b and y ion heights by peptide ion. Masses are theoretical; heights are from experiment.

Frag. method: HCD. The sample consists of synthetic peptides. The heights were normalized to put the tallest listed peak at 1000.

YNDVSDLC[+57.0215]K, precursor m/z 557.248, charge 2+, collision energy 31
#1 147.113,70 y1
#2 278.114,320 b2
#3 307.143,420 y2
#4 393.140,400 b3
#5 420.228,260 y3
#6 492.209,20 b4
#7 535.254,170 y4
#8 622.286,1000 y5
#9 721.355,340 y6
#10 836.382,760 y7
#11 950.425,410 y8

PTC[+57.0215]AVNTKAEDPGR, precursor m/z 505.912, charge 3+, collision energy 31
#1 175.119,70 y1
#2 199.108,90 b2
#3 329.193,1000 y3
#4 359.138,30 b3
#5 386.701,20 y7^2
#6 430.175,80 b4
#7 437.225,10 y8^2
#8 444.220,70 y4
#9 472.237,10 b9^2
#10 494.246,50 y9^2
#11 529.244,50 b5
#12 543.781,40 y10^2
#13 573.263,80 y5
#14 579.299,70 y11^2
#15 594.272,80 b11^2
#16 643.287,30 b6
#17 644.300,300 y6
#18 659.314,200 y12^2
#19 709.838,190 y13^2
#20 744.334,20 b7
#21 772.395,60 y7
#22 873.442,40 y8
#23 987.485,70 y9
#24 1086.554,20 y10
#25 1157.591,10 y11

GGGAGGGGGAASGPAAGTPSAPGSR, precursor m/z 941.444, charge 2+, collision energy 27
#1 175.119,40 y1
#2 243.109,20 b4
#3 262.151,10 y2
#4 300.130,20 b5
#5 319.172,20 y3
#6 357.152,40 b6
#7 414.173,20 b7
#8 416.225,760 y4
#9 471.195,30 b8
#10 487.262,110 y5
#11 528.216,30 b9
#12 574.294,40 y6
#13 599.253,140 b10
#14 670.290,170 b11
#15 671.347,1000 y7
#16 734.861,10 y18^2
#17 757.322,150 b12
#18 763.371,50 y19^2
#19 772.395,120 y8
#20 791.882,70 y20^2
#21 814.344,110 b13
#22 820.393,160 y21^2
#23 829.416,530 y9
#24 855.911,40 y22^2
#25 884.422,70 y23^2
#26 900.453,220 y10
#27 912.933,10 y24^2
#28 971.490,30 y11
#29 982.434,100 b15
#30 1053.471,210 b16
#31 1068.543,370 y12
#32 1110.492,60 b17
#33 1125.565,530 y13
#34 1211.540,290 b18
#35 1212.597,590 y14
#36 1283.634,350 y15
#37 1354.671,100 y16
#38 1395.625,30 b20
#39 1411.692,90 y17
#40 1466.662,170 b21
#41 1468.714,80 y18
#42 1525.735,50 y19
#43 1582.757,20 y20
#44 1639.778,30 y21

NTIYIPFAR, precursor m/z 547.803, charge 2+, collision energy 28
#1 175.119,20 y1
#2 216.098,250 b2
#3 245.642,10 y4^2
#4 329.182,130 b3
#5 490.277,470 y4
#6 492.245,70 b4
#7 603.361,240 y5
#8 766.425,1000 y6
#9 879.509,420 y7

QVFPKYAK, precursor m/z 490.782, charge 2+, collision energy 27
#1 147.113,240 y1
#2 218.150,130 y2
#3 228.134,310 b2
#4 303.684,260 y5^2
#5 375.203,80 b3
#6 377.218,310 y6^2
#7 381.213,160 y3
#8 382.211,20 b6^2
#9 417.729,40 b7^2
#10 426.753,30 y7^2
#11 509.308,120 y4
#12 606.361,950 y5
#13 753.429,1000 y6
#14 763.414,10 b6
#15 834.451,90 b7
#16 852.498,80 y7

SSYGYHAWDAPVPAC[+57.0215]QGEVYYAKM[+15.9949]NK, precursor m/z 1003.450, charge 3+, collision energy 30
#1 147.113,20 y1
#2 261.156,40 y2
#3 408.191,150 y3
#4 467.229,30 y7^2
#5 516.763,20 y8^2
#6 534.214,30 b9^2
#7 536.286,120 y4
#8 569.733,90 b10^2
#9 607.323,180 y5
#10 609.795,70 y10^2
#11 618.259,150 b11^2
#12 667.794,20 b12^2
#13 695.278,220 b6
#14 753.839,170 y12^2
#15 766.315,340 b7
#16 770.387,220 y6
#17 789.358,30 y13^2
#18 837.884,1000 y14^2
#19 924.394,70 b17^2
#20 933.450,300 y7
#21 935.945,70 y16^2
#22 952.395,180 b8
#23 971.464,130 y17^2
#24 1028.977,30 y18^2
#25 1032.518,180 y8
#26 1067.422,360 b9
#27 1122.017,30 y19^2
#28 1138.459,810 b10
#29 1161.561,40 y9
#30 1218.582,260 y10
#31 1235.512,110 b11
#32 1307.596,60 y22^2
#33 1334.580,960 b12
#34 1346.641,70 y11
#35 1502.670,30 b14
#36 1506.672,60 y12
#37 1674.761,140 y14

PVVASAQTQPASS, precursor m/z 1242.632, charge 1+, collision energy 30
#1 197.128,390 b2
#2 296.197,670 b3
#3 361.172,790 y4
#4 367.234,720 b4
#5 454.266,470 b5
#6 489.230,190 y5
#7 525.303,600 b6
#8 653.362,1000 b7
#9 754.409,510 b8
#10 882.468,870 b9
#11 979.521,110 b10
#12 1050.558,80 b11
#13 1137.590,70 b12